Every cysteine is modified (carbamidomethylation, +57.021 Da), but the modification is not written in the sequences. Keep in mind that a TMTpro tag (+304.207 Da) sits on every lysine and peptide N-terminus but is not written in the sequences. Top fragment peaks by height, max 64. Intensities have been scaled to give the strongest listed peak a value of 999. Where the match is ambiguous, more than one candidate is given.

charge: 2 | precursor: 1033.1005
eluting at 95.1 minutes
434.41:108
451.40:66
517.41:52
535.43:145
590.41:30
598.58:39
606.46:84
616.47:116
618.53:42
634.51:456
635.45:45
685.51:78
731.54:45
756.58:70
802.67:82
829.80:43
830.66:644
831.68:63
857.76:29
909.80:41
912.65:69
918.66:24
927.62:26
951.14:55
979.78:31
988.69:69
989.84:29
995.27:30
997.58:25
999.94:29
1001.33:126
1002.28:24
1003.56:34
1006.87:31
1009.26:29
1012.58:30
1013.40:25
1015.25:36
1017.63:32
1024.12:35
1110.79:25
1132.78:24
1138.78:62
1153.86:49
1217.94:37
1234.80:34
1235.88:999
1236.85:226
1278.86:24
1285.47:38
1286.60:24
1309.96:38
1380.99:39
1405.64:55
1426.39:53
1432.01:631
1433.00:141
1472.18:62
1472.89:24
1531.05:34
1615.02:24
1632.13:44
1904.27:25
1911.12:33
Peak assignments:
y1: 451.40
y2: 598.58
y3: 685.51
y4: 756.58
y6: 912.65
y8: 1138.78
y9: 1235.88
y9^2+: 618.53
y11: 1432.01
y12: 1531.05
y13: 1632.13
b1: 434.41
b2: 535.43
b3: 634.51
b4: 731.54
b5: 830.66
b6: 927.62
b8: 1153.86
b10: 1309.96
b11: 1380.99
y9-18: 1217.94
b2-18: 517.41
b3-18: 616.47
b6-18: 909.80
a3: 606.46
a5: 802.67
b3 iso1: 635.45
b5 iso1: 831.68
y9 iso1: 1236.85
y11 iso1: 1433.00
Top hit: ETVPVPPEGVASFK
Estimated confidence: confident
Lower-ranked matches: none
PTMs: only the fixed ones; Formula: C83[13C]14H155N17[15N]4O27; Species: Homo sapiens; Observed mass: 2064.186 Da; Order taken from the database: P7-E8, G9-V10

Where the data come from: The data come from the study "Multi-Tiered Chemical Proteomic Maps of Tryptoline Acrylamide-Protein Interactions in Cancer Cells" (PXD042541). Sample from Homo sapiens. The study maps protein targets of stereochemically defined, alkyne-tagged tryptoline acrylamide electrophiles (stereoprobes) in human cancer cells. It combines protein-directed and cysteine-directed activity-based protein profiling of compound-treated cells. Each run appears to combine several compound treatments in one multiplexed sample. Conditions of this sample: strain: Ramos; material: cells. Cleaved with trypsin. Fragmentation | CID. MS2 resolution: low (0.5 m/z tolerance).